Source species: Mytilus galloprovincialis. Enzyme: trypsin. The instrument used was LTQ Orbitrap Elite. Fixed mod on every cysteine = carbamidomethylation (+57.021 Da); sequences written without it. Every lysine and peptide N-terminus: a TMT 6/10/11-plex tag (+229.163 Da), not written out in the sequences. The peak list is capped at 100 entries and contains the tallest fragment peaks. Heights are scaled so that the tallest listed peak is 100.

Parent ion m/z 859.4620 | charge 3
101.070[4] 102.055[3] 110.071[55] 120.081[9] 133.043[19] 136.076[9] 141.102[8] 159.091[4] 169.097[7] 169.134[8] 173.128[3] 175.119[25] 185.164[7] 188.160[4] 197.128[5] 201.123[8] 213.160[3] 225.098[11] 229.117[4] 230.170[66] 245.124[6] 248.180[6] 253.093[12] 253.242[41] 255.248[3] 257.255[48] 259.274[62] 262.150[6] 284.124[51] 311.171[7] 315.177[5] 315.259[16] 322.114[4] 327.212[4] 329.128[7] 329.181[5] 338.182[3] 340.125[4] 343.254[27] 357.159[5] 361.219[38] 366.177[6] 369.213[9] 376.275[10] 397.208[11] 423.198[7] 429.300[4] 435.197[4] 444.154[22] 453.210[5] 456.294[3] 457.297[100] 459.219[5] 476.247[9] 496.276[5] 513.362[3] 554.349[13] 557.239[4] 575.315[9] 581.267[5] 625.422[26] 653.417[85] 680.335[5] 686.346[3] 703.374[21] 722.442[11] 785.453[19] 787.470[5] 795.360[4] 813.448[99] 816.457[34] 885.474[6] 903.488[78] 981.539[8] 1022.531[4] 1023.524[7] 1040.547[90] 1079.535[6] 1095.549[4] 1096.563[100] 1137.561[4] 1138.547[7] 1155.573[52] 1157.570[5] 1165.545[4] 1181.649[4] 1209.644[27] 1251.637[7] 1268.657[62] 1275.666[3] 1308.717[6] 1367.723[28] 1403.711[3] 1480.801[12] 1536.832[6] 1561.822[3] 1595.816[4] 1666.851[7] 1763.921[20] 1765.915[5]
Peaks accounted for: b8 at 1096.563, b2 at 457.297, b5 at 813.448, y9 at 1040.547, b4 at 653.417, y8 at 903.488, tag ion at 230.170, y11 at 1268.657, imm H at 110.071, y10 at 1155.573, internal PAD at 284.124, y3 at 361.219, y7 at 816.457, y12 at 1367.723, b9 at 1209.644, b1 at 343.254, a4 at 625.422, y1 at 175.119, internal CPAD at 444.154, y6 at 703.374, y16 at 1763.921, a5 at 785.453, imm C(cam) at 133.043, a1 at 315.259, b3 at 554.349, internal DH at 253.093, y13 at 1480.801, internal HS at 225.098, internal PADL at 397.208, y4 at 476.247, y5 at 575.315, b7 at 981.539, internal PA-CO at 141.102, internal SI at 201.123, internal PV-CO at 169.134, y9-NH3 at 1023.524, y11-NH3 at 1251.637, internal PA at 169.097, internal NPV at 311.171, internal CPA at 329.128, y10-NH3 at 1138.547, internal LV-CO at 185.164, internal IDH at 366.177, y8-H2O at 885.474, b10 at 1308.717, y2-NH3 at 245.124, b8-NH3 at 1079.535, b12 at 1536.832, y2 at 262.150, internal PVC at 357.159, internal SIQ at 329.181, internal PADLV at 496.276, internal IDHS at 453.210, internal PV at 197.128, y4-NH3 at 459.219, y9-H2O at 1022.531, a2 at 429.300, internal DHS at 340.125, y10-H2O at 1137.561, imm Q at 101.070, internal DHS-H2O at 322.114, internal DL at 229.117, a9 at 1181.649, y6-NH3 at 686.346, internal HSI at 338.182, internal SI-CO at 173.128, internal LV at 213.160
Proposed sequence: INPVCPADLVIDHSIQVDVSR
P(correct): 0.99
Calculated monoisotopic mass: 2575.3631 Da; Precursor mass error: +0.4 ppm; Share of listed intensity explained: 82%; Bonds covered: 19 of 20; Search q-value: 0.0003; Source protein: Aconitate hydratase (MGAL_10B028179, A0A8B6GTU2); Protein positions: 118-138; Species: Mytilus galloprovincialis; Order not fixed by the main ion series: P6-A7